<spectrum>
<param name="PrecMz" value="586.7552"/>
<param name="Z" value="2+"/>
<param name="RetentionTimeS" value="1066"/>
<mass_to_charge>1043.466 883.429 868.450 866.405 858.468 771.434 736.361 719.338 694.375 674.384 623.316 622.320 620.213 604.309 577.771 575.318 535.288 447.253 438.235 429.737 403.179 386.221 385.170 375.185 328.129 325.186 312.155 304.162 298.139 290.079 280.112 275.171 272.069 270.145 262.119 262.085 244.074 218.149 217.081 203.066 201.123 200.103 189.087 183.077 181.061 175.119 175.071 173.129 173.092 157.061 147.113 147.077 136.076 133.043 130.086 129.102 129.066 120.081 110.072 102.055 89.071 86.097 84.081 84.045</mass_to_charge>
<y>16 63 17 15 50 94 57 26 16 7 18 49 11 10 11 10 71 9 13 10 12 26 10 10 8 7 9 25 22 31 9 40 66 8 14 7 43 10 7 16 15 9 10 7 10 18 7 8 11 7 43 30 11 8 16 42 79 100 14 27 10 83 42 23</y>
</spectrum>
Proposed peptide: EC(+57.02)FNSPYGAK
ID confidence: 99%
Error: -0.8 ppm
Explained intensity: 57%
Backbone bonds with an ion: 9 of 9
Fragment ions:
84.045,immonium E-H2O
84.081,immonium K-NH3
102.055,a1
120.081,immonium F
129.066,internal GA
129.102,y1-H2O
130.086,y1-NH3
133.043,immonium C(cam)
136.076,immonium Y
147.113,y1
201.123,y2-NH3
218.149,y2
262.085,a2
262.119,internal FN
272.069,b2-H2O
275.171,y3
290.079,b2
438.235,y4
535.288,y5
604.309,y6-H2O
620.213,b5-H2O
622.320,y6
719.338,y7-NH3
736.361,y7
866.405,y8-NH3
883.429,y8
1043.466,y9

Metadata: Species: Homo sapiens. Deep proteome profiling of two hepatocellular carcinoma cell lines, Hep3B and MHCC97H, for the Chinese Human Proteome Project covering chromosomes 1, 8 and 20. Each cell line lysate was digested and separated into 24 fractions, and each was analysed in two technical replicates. Sample details: run type: fraction series; strain: Hep3B; material: cells; health: hepatocellular carcinoma; method: Q Exactive, data-dependent LC-MS/MS; fraction: fraction 20. The spectra were recorded with HCD fragmentation.